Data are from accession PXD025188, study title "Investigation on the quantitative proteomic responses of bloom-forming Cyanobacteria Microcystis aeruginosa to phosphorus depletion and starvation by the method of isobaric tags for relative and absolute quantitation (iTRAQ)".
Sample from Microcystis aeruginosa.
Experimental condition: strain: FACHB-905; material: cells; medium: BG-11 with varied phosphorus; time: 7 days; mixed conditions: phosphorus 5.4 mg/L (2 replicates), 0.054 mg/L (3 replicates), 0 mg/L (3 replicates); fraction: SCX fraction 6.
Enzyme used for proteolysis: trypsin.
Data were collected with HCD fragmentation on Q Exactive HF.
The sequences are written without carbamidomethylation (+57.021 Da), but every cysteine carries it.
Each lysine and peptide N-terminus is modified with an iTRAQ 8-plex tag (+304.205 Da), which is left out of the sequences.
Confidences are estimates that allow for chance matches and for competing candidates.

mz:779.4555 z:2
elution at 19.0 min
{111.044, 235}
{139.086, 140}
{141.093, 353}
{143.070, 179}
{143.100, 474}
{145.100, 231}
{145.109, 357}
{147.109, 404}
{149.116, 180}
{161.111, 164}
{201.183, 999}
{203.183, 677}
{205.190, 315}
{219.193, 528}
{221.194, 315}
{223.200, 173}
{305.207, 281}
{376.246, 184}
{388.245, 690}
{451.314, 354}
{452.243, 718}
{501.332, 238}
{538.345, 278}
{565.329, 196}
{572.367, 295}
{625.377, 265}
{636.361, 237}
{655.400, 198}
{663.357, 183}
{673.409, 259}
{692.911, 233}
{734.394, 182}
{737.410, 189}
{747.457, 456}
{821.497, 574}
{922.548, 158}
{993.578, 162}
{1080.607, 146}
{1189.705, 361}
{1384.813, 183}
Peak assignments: 451.314 y1 +K; 538.345 y2 +S; 625.377 y3 +S; 821.497 y5 +PV; 922.548 y6 +T; 993.578 y7 +A; 452.243 b1 +M(+15.99); 565.329 b2 +I; 636.361 b3 +A; 737.410 b4 +T; 501.332 b2-CH4SO; 572.367 b3-CH4SO; 673.409 b4-CH4SO; 747.457 precursor-CH4SO(2+); 305.207 tag ion
Top hit: M(+15.99)IATPVSSK
Reliability: firm
Modifications: oxidation on M1; Chemical formula: C54[13C]14H120N16[15N]2O20S; Calculated mass: 1556.9057 Da; Precursor mass error: -6.0 ppm; Bond coverage: 7 of 8; From protein: Glycosyl hydrolase family 57 (MAE_57810, B0JI41); Location: 1-9; Organism: Microcystis aeruginosa; Observed mass: 1556.896 Da